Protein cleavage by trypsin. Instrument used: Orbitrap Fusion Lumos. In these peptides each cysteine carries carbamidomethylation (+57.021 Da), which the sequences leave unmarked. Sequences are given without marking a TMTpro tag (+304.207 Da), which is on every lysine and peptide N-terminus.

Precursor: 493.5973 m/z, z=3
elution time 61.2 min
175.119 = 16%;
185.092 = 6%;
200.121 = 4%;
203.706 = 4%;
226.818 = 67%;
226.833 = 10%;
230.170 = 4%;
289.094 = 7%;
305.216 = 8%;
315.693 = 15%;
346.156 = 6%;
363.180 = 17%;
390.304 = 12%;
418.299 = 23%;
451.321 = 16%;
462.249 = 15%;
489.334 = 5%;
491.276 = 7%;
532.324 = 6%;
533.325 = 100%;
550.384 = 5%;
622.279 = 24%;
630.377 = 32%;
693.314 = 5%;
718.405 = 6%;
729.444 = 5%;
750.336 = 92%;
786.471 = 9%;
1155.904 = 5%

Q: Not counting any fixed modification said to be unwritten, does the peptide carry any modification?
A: No, nothing to report.

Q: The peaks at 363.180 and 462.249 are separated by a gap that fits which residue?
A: The residue matching the gap of 99.069 is valine (V), residue mass 99.068.

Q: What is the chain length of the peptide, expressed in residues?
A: It contains 11 residues.

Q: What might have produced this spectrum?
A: IDPVGACVGMR
Estimated probability: 99%

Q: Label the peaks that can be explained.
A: y1 175.119, GAC internal 289.094, intact tag 305.216, y3-17 346.156, y3 363.180, a1 390.304, b1 418.299, y4 462.249, b2 533.325, y5 622.279, b3 630.377, y6 693.314, b4 729.444, y7 750.336, b5 786.471